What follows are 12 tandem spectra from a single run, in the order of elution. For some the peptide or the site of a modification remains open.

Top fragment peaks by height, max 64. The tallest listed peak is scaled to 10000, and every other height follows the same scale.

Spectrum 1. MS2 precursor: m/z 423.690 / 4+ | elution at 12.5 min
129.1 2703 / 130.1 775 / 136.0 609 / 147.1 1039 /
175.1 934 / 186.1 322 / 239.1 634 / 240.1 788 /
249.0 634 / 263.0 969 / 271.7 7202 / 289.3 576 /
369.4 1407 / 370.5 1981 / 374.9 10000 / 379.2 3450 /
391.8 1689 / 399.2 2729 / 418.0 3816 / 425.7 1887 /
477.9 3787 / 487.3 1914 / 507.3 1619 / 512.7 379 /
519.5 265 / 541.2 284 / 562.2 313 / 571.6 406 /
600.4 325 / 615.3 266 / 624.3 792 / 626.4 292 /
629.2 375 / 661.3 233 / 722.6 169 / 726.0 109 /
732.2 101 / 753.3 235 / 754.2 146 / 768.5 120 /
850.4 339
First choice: no peptide assigned
Neutral mass: 1690.731 Da

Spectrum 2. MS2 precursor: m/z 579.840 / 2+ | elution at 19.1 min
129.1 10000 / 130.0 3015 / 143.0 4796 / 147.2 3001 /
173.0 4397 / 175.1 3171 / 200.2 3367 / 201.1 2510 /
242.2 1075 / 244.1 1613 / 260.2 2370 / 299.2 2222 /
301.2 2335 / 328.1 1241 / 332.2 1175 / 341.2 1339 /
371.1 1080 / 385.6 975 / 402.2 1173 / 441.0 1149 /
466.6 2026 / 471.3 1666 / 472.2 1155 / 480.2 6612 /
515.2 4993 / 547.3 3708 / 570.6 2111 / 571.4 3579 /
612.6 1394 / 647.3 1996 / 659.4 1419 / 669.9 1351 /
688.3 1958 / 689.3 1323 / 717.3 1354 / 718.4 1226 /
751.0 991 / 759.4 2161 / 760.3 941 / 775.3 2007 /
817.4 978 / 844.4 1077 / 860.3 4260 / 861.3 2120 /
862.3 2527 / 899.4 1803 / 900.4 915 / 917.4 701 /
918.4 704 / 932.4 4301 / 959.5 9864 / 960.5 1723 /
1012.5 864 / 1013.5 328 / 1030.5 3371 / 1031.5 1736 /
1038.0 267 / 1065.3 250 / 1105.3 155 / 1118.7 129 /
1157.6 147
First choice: not identified
Neutral mass: 1157.665 Da

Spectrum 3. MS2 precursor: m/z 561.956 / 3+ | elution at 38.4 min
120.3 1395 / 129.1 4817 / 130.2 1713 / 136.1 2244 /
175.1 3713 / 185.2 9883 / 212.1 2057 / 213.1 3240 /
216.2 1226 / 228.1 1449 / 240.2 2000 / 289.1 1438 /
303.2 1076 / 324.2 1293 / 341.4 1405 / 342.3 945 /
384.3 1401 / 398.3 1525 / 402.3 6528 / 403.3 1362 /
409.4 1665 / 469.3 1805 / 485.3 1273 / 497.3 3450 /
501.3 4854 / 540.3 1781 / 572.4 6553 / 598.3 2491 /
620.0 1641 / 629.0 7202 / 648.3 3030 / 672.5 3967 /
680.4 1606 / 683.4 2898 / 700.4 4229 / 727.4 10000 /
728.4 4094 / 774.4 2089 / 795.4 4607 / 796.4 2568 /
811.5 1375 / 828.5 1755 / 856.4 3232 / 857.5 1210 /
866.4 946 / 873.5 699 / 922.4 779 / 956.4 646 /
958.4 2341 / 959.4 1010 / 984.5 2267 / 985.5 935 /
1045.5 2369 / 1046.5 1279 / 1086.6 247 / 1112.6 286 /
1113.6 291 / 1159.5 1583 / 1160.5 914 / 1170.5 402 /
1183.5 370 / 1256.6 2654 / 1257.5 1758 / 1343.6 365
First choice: not identified
Neutral mass: 1682.846 Da

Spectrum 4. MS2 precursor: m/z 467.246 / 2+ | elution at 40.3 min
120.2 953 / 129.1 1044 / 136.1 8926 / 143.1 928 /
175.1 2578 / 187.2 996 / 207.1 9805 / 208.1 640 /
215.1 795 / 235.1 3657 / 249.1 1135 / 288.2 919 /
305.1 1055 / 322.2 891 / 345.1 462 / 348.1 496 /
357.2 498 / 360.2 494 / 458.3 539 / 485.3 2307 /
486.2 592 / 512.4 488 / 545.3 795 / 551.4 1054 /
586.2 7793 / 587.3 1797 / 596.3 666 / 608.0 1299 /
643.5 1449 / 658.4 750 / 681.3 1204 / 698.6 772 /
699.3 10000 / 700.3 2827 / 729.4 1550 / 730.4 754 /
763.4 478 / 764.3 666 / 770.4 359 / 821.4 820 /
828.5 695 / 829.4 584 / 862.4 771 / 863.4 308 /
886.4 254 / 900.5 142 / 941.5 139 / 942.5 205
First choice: AYLTYFR [95%]
Modified residues: none; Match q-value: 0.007; Neutral mass: 932.477 Da
Annotated peaks:
y1 +R	175.1
y2 +F	322.2
y3 +Y	485.3
y4 +T	586.2
y5 +L	699.3
y6 +Y	862.4
b2 +AY	235.1
b3 +L	348.1
y2-NH3	305.1
y5-H2O	681.3
a2	207.1
precursor-H2O^2+	458.3
immonium F	120.2
immonium Y	136.1
y3 isotope	486.2
y4 isotope	587.3
y5 isotope	700.3
y6 isotope	863.4

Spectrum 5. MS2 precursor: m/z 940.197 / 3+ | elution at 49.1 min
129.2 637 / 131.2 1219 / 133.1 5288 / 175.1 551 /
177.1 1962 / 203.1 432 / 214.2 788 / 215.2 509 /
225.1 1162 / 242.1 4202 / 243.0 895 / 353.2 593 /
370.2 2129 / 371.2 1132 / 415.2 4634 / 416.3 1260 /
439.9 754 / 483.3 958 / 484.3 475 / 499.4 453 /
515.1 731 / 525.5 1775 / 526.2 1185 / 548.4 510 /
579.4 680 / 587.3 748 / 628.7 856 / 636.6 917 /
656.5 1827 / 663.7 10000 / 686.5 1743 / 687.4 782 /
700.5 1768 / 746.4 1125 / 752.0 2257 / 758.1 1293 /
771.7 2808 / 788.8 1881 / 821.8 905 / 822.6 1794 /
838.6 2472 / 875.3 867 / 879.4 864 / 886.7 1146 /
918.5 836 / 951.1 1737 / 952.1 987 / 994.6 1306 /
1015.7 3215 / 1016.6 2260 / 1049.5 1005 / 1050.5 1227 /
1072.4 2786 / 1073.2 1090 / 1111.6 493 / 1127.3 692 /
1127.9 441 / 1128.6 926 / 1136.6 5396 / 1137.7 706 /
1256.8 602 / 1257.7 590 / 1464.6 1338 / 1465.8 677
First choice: none found
Neutral mass: 2817.569 Da

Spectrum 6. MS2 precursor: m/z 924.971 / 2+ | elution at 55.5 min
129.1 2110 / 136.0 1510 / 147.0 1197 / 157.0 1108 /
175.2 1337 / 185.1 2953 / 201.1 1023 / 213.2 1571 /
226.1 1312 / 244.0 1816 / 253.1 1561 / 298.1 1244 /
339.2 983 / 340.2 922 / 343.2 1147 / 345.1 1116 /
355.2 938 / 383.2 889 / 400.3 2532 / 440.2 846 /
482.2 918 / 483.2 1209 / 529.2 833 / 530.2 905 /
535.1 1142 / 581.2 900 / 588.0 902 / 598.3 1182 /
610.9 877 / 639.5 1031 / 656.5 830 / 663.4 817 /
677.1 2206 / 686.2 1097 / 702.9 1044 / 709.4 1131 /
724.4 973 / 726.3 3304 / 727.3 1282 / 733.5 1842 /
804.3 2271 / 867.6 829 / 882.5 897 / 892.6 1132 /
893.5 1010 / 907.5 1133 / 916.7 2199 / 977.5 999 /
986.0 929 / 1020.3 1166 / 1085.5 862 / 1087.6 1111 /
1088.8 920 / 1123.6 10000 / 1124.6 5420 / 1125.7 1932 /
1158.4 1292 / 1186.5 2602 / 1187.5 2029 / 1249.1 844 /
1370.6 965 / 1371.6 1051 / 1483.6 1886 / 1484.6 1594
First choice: unidentified
Neutral mass: 1847.927 Da

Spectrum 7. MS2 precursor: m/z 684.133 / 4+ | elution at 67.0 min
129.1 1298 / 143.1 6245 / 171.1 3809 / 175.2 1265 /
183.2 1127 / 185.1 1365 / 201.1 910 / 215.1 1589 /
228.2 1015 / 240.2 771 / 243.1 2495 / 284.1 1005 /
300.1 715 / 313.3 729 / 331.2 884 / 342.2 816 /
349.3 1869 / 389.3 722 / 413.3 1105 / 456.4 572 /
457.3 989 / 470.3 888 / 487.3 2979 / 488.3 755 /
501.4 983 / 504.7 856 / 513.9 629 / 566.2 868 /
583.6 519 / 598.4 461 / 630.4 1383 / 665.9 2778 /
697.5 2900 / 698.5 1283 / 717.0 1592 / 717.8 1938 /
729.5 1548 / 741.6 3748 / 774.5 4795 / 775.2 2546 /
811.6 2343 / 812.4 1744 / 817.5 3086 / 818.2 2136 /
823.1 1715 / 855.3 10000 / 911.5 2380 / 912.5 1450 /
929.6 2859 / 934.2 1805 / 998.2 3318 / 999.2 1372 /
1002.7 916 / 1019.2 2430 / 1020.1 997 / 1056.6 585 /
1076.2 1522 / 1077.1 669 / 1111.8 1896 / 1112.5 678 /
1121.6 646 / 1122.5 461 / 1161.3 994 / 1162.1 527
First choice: no confident match
Neutral mass: 2732.503 Da

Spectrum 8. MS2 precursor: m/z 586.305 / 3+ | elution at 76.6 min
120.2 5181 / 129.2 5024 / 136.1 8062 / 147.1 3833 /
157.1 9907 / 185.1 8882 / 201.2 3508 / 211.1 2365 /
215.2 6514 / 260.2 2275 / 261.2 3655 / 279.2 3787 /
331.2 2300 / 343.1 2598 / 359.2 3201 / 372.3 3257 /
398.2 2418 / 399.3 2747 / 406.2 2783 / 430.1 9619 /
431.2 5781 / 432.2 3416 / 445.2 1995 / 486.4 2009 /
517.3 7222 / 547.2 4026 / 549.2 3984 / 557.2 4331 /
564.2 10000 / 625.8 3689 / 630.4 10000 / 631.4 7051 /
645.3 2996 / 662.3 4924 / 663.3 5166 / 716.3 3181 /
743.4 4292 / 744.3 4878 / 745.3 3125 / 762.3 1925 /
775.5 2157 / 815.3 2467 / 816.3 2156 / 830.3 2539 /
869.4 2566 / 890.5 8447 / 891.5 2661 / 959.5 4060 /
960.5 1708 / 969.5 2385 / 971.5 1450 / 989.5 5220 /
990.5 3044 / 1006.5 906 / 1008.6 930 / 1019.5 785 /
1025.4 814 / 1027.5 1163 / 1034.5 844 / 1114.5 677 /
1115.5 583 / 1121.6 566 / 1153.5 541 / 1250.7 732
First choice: none found
Neutral mass: 1755.893 Da

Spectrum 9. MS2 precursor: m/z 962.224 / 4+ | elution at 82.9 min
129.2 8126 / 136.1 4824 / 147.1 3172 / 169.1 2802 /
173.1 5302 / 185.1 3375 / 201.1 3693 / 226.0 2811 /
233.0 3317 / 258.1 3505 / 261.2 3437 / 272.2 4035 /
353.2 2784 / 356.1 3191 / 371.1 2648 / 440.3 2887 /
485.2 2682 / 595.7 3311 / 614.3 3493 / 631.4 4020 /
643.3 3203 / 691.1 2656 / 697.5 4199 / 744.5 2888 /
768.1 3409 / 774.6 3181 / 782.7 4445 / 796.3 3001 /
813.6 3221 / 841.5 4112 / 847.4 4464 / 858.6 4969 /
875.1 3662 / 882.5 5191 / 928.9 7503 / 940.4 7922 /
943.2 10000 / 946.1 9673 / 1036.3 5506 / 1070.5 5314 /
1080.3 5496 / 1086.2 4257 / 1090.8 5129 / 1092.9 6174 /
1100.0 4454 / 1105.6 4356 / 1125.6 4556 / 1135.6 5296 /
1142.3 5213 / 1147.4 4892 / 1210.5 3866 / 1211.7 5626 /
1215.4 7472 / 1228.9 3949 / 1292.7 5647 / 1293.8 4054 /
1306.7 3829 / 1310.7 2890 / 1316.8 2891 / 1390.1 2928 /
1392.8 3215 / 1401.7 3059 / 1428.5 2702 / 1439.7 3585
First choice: no reliable match
Neutral mass: 3844.867 Da

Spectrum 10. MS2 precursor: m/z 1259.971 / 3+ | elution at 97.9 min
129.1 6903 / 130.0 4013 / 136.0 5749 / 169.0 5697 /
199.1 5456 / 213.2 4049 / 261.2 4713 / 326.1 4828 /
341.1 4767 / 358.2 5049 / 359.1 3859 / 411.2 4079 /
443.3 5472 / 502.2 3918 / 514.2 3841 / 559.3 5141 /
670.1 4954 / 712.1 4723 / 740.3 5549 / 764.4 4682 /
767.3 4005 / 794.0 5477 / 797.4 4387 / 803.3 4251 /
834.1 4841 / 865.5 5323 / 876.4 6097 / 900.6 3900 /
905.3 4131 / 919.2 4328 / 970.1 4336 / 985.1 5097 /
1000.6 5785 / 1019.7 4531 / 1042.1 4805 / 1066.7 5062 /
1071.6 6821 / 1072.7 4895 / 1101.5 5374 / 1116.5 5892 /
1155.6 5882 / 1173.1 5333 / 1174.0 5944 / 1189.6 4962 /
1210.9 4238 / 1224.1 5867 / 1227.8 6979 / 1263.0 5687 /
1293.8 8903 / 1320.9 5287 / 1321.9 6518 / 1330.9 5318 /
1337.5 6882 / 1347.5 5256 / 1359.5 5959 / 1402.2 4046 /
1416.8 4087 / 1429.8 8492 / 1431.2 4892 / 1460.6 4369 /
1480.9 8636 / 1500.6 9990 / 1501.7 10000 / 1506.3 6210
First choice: no peptide assigned
Neutral mass: 3776.891 Da

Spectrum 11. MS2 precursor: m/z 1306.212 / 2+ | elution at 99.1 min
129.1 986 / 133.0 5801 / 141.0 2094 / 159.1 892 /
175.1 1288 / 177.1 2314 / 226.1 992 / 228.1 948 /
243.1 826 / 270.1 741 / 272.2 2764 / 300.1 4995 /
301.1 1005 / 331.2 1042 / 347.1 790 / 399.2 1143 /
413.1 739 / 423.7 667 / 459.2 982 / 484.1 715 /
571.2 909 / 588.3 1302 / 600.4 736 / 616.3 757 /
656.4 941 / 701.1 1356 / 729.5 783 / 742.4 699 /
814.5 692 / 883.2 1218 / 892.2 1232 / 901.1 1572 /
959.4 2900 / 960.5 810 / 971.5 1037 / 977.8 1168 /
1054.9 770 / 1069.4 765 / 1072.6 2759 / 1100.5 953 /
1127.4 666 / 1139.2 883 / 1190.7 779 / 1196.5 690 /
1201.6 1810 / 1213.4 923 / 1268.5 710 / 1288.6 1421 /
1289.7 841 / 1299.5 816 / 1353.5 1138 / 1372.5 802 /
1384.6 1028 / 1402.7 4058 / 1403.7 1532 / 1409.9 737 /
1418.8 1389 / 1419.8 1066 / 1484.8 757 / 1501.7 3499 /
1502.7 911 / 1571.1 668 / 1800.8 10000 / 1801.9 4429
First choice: unidentified
Neutral mass: 2610.409 Da

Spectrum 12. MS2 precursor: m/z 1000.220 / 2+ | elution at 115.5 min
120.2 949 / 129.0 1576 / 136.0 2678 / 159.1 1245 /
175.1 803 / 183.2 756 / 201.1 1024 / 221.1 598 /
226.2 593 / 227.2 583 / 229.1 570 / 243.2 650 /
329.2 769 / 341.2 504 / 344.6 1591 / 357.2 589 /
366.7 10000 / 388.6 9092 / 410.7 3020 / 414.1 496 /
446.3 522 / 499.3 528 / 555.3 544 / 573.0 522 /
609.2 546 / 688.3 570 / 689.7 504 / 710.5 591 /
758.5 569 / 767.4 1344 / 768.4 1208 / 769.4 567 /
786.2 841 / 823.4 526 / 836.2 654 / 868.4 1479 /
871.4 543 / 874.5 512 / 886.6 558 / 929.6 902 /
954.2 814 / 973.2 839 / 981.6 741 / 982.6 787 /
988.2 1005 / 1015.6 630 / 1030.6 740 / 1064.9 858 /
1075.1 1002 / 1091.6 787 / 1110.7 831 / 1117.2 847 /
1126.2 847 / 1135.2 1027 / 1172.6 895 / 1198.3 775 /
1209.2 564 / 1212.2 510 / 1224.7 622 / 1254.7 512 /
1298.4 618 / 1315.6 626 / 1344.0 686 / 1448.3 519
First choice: unassigned
Neutral mass: 1998.425 Da

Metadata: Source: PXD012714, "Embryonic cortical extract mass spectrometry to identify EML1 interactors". The material is from Mus musculus. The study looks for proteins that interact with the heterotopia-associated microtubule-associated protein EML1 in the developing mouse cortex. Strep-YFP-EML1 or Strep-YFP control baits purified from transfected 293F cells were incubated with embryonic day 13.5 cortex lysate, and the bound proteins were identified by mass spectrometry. The sample: strain: Swiss; material: embryonic cerebral cortex lysate; time: embryonic day 13.5; extract: Strep-Tactin pull-down, on-bead tryptic digest. Proteolytic enzyme: trypsin. Instrument and fragmentation method: Orbitrap Fusion, HCD. The fragment scans are low resolution (about ±0.5 m/z).